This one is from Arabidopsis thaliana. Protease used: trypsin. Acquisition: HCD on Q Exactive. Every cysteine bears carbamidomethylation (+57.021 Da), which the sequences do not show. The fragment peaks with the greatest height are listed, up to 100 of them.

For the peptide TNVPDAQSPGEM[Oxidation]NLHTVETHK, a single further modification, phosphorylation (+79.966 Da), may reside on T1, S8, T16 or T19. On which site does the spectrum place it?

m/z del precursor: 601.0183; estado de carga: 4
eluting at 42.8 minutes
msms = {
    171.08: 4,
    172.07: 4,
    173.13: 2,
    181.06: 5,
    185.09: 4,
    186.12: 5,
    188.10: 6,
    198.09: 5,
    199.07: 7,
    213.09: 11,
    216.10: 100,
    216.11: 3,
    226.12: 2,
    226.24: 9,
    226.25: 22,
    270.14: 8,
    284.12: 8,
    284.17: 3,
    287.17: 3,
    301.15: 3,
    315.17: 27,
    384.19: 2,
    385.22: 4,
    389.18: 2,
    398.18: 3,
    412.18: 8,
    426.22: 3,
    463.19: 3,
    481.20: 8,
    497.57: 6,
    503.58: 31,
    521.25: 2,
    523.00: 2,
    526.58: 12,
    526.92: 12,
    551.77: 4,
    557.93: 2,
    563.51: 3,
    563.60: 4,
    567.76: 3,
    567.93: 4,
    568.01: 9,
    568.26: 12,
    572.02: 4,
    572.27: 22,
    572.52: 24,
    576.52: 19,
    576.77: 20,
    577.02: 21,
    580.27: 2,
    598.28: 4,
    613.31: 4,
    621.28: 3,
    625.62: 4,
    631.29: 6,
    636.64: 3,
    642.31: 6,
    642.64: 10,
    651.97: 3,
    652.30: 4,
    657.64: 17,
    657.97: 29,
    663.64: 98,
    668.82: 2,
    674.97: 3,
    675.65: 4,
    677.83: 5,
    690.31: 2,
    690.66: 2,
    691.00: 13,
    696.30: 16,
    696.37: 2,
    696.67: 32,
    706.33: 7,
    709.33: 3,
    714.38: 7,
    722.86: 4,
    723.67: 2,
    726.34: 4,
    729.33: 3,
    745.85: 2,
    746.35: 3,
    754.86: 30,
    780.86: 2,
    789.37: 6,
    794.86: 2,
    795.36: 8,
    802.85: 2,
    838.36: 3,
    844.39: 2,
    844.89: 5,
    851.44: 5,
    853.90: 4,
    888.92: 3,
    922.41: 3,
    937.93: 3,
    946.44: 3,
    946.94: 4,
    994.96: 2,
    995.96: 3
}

Modification at S8 explains b2 at 216.10, b3 at 315.17 and y18^3 at 696.30; modification at T1 does not. Modification at S8 explains y13^3 at 503.58, y6 at 714.38 and y13^2 at 754.86; modification at T16 does not. There is a fit between y13^3 at 503.58, y6 at 714.38 and y13^2 at 754.86 and S8, and none between y13^3 at 503.58, y6 at 714.38 and y13^2 at 754.86 and T19. The modification is assigned to S8: TNVPDAQS[Phospho]PGEM[Oxidation]NLHTVETHK.

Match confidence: 0.99
Fragment annotation:
y2	284.17
y3	385.22
y6	714.38
y7	851.44
y7^2	426.22
y10^2	613.31
y11^2	677.83
y12^2	706.33
y13^2	754.86
y13^3	503.58
y14^2	838.36
y16^3	625.62
y18^3	696.30
y19^3	729.33
b2	216.10
b3	315.17
b6	598.28
b7	726.34
y6-18	696.37
y11-18^2	668.82
y13-64^2	722.86
y13-18^2	745.85
y13-17^2	746.35
y14-98^2	789.37
y16-98^2	888.92
y17-98^2	946.44
y18-98^2	994.96
b2-18	198.09
b2-17	199.07
b6-18	580.27
b8-98	795.36
a2	188.10
a3	287.17
precursor-98^4	576.52
internal-PDA	284.12
internal-PDAQ	412.18
precursor-98^4 iso1	576.77
precursor-98^4 iso2	577.02
y17-98^2 iso1	946.94